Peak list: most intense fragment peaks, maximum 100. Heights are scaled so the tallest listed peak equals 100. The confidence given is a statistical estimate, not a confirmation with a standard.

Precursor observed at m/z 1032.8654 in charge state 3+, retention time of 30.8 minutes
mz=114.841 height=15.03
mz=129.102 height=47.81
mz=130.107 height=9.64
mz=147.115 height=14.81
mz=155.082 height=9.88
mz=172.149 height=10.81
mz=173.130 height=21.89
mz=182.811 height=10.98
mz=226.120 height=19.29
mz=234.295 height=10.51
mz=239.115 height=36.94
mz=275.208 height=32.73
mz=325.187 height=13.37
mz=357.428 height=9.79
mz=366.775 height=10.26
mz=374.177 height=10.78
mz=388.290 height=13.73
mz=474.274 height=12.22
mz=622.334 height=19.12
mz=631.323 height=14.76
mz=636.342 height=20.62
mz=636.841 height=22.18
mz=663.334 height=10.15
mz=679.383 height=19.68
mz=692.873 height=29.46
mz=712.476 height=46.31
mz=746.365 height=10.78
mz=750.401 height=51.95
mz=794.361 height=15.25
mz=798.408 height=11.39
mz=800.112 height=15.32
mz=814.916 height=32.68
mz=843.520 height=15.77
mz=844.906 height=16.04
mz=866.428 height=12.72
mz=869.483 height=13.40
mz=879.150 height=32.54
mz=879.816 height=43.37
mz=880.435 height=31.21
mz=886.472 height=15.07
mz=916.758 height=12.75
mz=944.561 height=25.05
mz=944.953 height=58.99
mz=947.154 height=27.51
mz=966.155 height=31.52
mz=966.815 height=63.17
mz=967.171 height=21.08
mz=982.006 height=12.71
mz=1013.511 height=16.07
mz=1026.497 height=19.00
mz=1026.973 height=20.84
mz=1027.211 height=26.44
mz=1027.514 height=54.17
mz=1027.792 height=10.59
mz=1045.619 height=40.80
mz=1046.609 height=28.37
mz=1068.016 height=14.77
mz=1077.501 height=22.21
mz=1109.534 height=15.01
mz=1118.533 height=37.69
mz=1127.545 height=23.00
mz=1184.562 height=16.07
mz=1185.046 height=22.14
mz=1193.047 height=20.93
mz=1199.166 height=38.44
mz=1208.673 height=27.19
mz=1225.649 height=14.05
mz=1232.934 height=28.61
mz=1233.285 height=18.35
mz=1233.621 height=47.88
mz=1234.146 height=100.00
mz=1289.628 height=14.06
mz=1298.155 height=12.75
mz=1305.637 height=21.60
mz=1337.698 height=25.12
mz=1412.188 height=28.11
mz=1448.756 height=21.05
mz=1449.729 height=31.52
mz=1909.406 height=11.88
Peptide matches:
1) SLGPFEPHRLHLDEMEYTTMPQVLKK (prob. 0.99)
Molecular formula: C139H218N36O40S2 | Theoretical neutral mass: 3095.5572 Da | Share of listed intensity explained: 47% | Bond coverage: 18 of 25 | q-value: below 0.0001 | Protein: Fructose-1,6-bisphosphate aldolase/phosphatase (fbp, A0A1M6EZI1) | Location: 330-355 | Order taken from the database: S1-L2, P4-F5, P7-L10, P21-V23
What each peak is:
mz,ion
129.102,y1-18
130.107,y1-18 iso1
147.115,y1
173.130,a2
275.208,y2
325.187,int PQV
388.290,y3
636.342,b11^2
636.841,b11^2 iso1
692.873,b12^2
712.476,y6
750.401,b13^2
814.916,b14^2
843.520,y7
880.435,b15^2
944.561,y8
944.953,b16^2
947.154,y23^3
966.155,y24^3
982.006,y16^2
1026.497,b17^2
1045.619,y9
1068.016,b18-18^2
1118.533,b19-18^2
1127.545,b19^2
1184.562,b20-17^2
1193.047,b20^2
1208.673,y10
1233.621,y20^2
1289.628,y21-17^2
1298.155,y21^2
1337.698,y11
1448.756,y24^2

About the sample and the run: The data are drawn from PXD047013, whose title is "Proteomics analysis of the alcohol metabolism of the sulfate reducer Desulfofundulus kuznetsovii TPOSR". Sample origin: Desulfofundulus sp. TPOSR. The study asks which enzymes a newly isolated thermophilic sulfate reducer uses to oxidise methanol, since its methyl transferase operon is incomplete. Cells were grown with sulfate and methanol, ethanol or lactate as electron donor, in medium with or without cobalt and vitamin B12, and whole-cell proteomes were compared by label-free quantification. Experimental condition: strain: TPOSR (DSM 110707); genome: GCF_011393055.1; material: cells; treatment: lactate (20 mM) as electron donor; time: mid-exponential phase. Proteins were cut into peptides with trypsin. Note that the data were acquired on Orbitrap Exploris 480 with HCD fragmentation.